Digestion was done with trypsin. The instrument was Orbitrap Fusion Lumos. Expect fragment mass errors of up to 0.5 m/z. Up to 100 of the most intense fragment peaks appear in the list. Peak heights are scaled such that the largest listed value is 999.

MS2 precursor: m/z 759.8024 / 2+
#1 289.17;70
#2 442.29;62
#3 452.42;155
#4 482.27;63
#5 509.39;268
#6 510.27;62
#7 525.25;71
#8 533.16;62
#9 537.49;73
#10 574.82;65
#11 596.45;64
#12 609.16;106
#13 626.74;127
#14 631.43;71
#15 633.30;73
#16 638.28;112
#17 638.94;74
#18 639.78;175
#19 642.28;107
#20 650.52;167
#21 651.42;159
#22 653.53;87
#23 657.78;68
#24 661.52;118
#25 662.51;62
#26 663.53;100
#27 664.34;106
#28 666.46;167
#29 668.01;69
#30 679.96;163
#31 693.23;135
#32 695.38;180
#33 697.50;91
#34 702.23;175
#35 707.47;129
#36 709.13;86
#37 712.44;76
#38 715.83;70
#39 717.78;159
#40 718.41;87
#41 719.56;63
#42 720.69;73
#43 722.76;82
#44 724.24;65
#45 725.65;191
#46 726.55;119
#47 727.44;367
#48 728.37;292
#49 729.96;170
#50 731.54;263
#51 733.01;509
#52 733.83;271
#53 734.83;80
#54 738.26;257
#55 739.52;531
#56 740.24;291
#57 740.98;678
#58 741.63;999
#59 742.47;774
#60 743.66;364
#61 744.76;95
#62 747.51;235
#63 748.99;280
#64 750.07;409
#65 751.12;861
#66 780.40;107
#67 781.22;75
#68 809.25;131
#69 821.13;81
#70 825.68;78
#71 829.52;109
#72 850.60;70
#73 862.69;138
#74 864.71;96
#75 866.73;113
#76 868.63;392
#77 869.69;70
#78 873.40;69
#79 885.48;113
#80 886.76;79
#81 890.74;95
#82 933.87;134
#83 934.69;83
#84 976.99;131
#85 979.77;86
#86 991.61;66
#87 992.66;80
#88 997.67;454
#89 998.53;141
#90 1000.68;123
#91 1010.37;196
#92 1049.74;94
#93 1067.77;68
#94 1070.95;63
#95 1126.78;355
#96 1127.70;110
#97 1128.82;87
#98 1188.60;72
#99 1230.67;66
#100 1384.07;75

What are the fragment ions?
m/z 289.17: y_3
m/z 452.42: y_4
m/z 509.39: y_5
m/z 510.27: y_5 M+1
m/z 633.30: b_6-H2O
m/z 638.28: y_6
m/z 739.52: y_7
m/z 751.12: prec-H2O²⁺
m/z 780.40: b_7
m/z 850.60: y_8-H2O
m/z 868.63: y_8
m/z 869.69: y_8 M+1
m/z 992.66: b_9-H2O
m/z 997.67: y_9
m/z 998.53: y_9 M+1
m/z 1010.37: b_9
m/z 1067.77: b_10
m/z 1126.78: y_10
m/z 1127.70: y_10 M+1
m/z 1230.67: b_11

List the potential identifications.
YGGDEEETEGYGGR
Match confidence: near certain
Also possible: nothing close